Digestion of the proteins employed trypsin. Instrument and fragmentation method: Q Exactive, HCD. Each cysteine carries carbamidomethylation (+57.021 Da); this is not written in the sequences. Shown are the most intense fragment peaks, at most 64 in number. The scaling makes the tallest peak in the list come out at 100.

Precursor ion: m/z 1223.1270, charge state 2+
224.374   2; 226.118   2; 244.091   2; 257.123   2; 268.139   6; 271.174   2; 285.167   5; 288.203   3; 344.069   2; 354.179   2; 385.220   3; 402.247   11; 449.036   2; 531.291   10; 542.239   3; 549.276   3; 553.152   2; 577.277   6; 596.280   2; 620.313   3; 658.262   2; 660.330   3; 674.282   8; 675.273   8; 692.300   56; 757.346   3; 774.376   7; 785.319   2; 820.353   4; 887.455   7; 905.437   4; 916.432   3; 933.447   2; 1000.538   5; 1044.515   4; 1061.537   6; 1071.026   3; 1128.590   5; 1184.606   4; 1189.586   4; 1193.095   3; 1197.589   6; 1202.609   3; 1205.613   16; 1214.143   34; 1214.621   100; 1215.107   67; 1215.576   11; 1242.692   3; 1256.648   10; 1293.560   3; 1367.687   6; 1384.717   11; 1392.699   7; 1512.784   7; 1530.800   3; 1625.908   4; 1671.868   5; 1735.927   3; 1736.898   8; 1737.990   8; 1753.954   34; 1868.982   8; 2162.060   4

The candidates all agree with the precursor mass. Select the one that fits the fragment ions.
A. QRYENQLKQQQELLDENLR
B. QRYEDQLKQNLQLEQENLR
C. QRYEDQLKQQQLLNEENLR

C, QRYEDQLKQQQLLNEENLR. b and y ions with a match: 6 for A, 16 for B and 22 for C.

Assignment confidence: firm
Peak identities: parent-NH3 2+ (1214.621) | b(5) (692.300) | y(14) (1753.954) | parent-H2O 2+ (1214.143) | y(3) (402.247) | y(11) (1384.717) | y(4) (531.291) | y(10) (1256.648) | b(5)-NH3 (675.273) | y(14)-NH3 (1736.898) | y(15) (1868.982) | b(5)-H2O (674.282) | y(7) (887.455) | y(6) (774.376) | y(12) (1512.784) | b(8) (1061.537) | b(4) (577.277) | y(11)-NH3 (1367.687) | b(2)-NH3 (268.139) | b(2) (285.167) | y(8) (1000.538) | b(13) (1671.868) | y(9) (1128.590) | b(9) (1189.586) | b(6) (820.353) | y(13) (1625.908) | b(8)-NH3 (1044.515) | y(2) (288.203) | a(4) (549.276) | y(3)-NH3 (385.220) | y(14)-H2O (1735.927) | y(10)-NH3 2+ (620.313) | y(5) (660.330) | b(17)-NH3 2+ (1071.026) | b(7)-NH3 (916.432) | y(6)-NH3 (757.346) | y(2)-NH3 (271.174) | b(7) (933.447) | int(QQ) (257.123) | int(DQ) (244.091)